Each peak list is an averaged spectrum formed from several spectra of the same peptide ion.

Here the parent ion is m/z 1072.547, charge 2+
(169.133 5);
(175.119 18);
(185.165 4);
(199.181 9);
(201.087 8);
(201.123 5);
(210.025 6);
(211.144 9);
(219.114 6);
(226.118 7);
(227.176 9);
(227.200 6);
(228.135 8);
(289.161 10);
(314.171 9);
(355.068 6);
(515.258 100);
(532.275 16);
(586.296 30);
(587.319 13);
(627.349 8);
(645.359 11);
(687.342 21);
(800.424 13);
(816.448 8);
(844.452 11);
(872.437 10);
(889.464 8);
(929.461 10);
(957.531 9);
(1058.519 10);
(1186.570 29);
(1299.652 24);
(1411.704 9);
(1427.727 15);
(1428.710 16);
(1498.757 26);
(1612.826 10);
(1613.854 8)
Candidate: EAIFALAQ(deam)IEQELTAPENR
Conf.: fairly confident, 90%
Not ruled out: EAIFALAQIEQ(deam)ELTAPENR - doubtful, 10%
Formula: C94H150N24O33; Cleavages seen: 14 of 18
Marked peaks for the first candidate: 515.258 [y4], 586.296 [y5], 1186.570 [y10], 1299.652 [y11], 687.342 [y6], 175.119 [y1], 532.275 [b5], 1428.710 [y12], 800.424 [y7], 645.359 [b6], 1612.826 [y14], 289.161 [y2], 929.461 [y8], 314.171 [b3], 627.349 [b6-H2O], 201.087 [b2], 1613.854 [y14 iso1], 219.114 [FA internal]

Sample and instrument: The specimen is from Escherichia coli. Fragment ions were generated by HCD.